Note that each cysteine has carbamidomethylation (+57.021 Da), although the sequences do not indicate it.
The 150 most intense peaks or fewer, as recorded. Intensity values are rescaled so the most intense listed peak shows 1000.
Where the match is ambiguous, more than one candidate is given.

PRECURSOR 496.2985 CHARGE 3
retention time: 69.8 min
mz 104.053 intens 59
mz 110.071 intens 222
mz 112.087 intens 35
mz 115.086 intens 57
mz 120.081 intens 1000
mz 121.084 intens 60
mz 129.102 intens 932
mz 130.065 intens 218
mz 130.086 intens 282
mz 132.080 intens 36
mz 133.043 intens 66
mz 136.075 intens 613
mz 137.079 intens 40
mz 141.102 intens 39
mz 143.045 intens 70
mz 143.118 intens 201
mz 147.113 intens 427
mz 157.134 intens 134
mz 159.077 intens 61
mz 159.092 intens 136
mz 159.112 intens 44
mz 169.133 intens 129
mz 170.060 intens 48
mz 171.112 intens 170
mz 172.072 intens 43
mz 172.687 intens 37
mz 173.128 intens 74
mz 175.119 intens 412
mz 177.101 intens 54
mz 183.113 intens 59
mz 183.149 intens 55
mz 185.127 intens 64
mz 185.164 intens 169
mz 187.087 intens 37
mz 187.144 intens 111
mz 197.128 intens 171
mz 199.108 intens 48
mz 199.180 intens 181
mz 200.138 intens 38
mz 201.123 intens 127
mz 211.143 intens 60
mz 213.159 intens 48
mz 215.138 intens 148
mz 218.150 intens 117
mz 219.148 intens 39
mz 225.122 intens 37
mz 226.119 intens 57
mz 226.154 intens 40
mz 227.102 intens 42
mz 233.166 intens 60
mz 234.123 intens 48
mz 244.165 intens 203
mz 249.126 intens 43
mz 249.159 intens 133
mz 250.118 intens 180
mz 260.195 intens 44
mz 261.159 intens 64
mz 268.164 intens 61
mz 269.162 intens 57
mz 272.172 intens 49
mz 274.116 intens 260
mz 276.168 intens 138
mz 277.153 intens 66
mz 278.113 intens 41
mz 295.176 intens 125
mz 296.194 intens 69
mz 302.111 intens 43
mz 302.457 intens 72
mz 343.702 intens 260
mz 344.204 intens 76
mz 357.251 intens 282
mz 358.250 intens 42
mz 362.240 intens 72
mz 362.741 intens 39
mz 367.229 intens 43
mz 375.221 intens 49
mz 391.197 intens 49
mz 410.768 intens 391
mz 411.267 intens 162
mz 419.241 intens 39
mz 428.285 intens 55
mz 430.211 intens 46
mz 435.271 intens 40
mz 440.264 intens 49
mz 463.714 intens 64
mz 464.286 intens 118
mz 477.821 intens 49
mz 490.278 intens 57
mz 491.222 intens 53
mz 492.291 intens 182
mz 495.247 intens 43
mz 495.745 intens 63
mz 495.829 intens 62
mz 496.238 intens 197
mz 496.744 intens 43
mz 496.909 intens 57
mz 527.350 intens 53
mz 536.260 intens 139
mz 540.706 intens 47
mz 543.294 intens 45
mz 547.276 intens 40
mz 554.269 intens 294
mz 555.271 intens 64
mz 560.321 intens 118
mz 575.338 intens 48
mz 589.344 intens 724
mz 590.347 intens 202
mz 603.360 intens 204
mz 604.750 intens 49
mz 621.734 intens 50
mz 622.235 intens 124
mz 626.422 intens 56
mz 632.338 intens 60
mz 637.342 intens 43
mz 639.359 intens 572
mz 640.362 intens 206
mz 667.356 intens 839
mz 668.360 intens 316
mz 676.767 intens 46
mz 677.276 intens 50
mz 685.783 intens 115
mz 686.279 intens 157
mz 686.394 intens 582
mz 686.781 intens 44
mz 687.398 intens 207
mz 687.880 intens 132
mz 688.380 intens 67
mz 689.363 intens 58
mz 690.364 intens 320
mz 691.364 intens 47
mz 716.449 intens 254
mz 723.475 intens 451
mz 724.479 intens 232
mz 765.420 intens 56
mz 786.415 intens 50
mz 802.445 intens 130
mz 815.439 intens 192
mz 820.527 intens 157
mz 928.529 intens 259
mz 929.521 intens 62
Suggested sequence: RYFSLPPVVAPLK, 0.99
Bonds covered: 10 of 12; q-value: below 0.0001; Residues the ladder does not order: R1-F3
Matched peaks: 120.081 is immonium F; 129.102 is y1-H2O; 667.356 is b5; 136.075 is immonium Y; 639.359 is a5; 723.475 is y7; 147.113 is y1; 410.768 is y8++; 668.360 is b5 isotope; 554.269 is b4; 130.086 is y1-NH3; 357.251 is y3; 724.479 is y7 isotope; 640.362 is a5 isotope; 411.267 is y8++ isotope; 820.527 is y8; 536.260 is b4-H2O; 464.286 is int. PPVVA; 362.240 is y7++; 296.194 is int. PVV; 555.271 is b4 isotope; 268.164 is int. VAP; 121.084 is immonium F isotope; 626.422 is y6; 428.285 is y4; 527.350 is y5; 234.123 is b3++; 260.195 is y2; 137.079 is immonium Y isotope; 362.741 is y7++ isotope; 225.122 is b3-H2O++; 112.087 is immonium R-NH3
Likely interfering peptide: IGNFKIEPPGLFR (3+), giving 171.112 is b2; 175.119 is y1; 435.271 is y3; 492.291 is y4; 560.321 is b5; 589.344 is y5; 686.394 is y6; 802.445 is b7; 815.439 is y7; 928.529 is y8

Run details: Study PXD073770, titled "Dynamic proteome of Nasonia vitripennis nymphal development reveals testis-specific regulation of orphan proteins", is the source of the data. Taxonomy: Nasonia vitripennis. The proteins had been digested by trypsin. The instrument used was Q Exactive HF.